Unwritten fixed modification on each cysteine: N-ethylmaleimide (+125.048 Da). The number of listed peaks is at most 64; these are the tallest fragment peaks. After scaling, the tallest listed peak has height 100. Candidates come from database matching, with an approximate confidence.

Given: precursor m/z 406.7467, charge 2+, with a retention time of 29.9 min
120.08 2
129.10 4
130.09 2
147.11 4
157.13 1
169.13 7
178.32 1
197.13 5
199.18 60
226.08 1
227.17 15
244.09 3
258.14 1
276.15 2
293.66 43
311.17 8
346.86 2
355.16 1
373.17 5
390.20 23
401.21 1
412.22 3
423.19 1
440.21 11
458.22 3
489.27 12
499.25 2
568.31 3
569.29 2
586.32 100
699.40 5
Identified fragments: y5 = 586.32 | a2 = 199.18 | y5++ = 293.66 | y3 = 390.20 | b2 = 227.17 | y4 = 489.27 | int. PVNE = 440.21 | int. PVN = 311.17 | int. PV-CO = 169.13 | y3-NH3 = 373.17 | y6 = 699.40 | int. PV = 197.13 | y1 = 147.11 | y1-H2O = 129.10 | int. NE = 244.09 | y5-H2O = 568.31 | y5-NH3 = 569.29 | y2 = 276.15 | y1-NH3 = 130.09 | int. NE-H2O = 226.08 | y2-H2O = 258.14
Proposed peptide: ILPVNEK (confidence 99%)
Matched intensity: 95% | Order not fixed by the main ion series: none

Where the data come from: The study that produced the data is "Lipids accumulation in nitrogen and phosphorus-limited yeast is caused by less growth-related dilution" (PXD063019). The study's record names Yarrowia lipolytica and Rhodotorula toruloides. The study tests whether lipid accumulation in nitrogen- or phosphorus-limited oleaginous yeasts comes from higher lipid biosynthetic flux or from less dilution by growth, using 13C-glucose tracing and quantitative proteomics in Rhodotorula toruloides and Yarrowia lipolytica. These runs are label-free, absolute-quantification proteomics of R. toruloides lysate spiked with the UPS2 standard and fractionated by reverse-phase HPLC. Recorded for this sample: strain: IFO0880; material: cells; method: label-free data-dependent acquisition, Orbitrap Fusion Lumos. Protease for the digest: trypsin. Fragmentation | HCD.